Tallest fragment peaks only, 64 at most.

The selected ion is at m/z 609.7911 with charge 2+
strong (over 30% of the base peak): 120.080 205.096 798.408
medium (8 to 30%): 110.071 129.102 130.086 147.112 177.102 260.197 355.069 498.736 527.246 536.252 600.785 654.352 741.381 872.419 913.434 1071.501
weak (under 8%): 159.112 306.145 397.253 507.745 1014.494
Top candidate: FGTDGSGAEHLK
Confidence: 99%
Elemental formula: C52H79N15O19 | Mass error: -0.0 ppm | Explained intensity: 92% | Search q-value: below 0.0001 | From protein: Beta-ketoacyl-acyl-carrier-protein synthase I (PP_4379, Q88ES4) | Residues: 181-192
Fragment annotation:
* 110.071 = imm H
* 120.080 = imm F
* 129.102 = y1-H2O
* 130.086 = y1-NH3
* 147.112 = y1
* 177.102 = a2
* 205.096 = b2
* 260.197 = y2
* 306.145 = b3
* 397.253 = y3
* 498.736 = y10-H2O++
* 507.745 = y10++
* 527.246 = y11-H2O++
* 536.252 = y11++
* 600.785 = precursor-H2O++
* 654.352 = y6
* 741.381 = y7
* 798.408 = y8
* 913.434 = y9
* 1014.494 = y10
* 1071.501 = y11

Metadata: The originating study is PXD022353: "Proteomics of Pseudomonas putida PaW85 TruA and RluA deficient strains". The sample derives from Pseudomonas putida KT2440. The sample was digested using trypsin. The experiment used LTQ Orbitrap XL as its mass spectrometer.